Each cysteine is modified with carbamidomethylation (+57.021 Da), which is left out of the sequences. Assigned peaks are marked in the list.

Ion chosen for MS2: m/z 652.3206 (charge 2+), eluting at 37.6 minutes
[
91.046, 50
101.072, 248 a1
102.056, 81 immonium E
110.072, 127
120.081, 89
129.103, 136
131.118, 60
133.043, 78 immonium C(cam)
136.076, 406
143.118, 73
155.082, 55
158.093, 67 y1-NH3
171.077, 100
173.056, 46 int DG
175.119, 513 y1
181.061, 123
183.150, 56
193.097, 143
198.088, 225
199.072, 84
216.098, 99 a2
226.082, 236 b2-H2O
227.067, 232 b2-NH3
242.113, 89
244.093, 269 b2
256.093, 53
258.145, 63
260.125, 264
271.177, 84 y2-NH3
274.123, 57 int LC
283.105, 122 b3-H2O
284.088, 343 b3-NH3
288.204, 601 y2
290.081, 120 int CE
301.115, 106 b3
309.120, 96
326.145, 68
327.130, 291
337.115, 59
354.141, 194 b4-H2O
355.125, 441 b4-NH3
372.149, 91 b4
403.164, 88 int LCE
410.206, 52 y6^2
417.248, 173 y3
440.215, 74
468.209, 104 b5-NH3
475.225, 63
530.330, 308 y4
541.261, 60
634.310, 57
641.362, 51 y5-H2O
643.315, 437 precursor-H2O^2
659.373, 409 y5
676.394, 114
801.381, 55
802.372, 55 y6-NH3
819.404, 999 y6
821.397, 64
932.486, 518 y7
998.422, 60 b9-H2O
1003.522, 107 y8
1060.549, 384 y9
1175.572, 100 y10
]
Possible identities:
- QDGALCELEIR	99%
Mods: only the fixed ones; Mass error: +2.2 ppm; Intensity explained: 71%; Bonds covered: 10 of 10; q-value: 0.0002; Precursor neutral mass: 1302.627 Da; Stretches of unproven order: none

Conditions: The sample was taken from Sus scrofa domesticus. The sample: material: decellularized heart extracellular matrix hydrogel. The digest was prepared with trypsin. These are HCD spectra acquired on Q Exactive HF.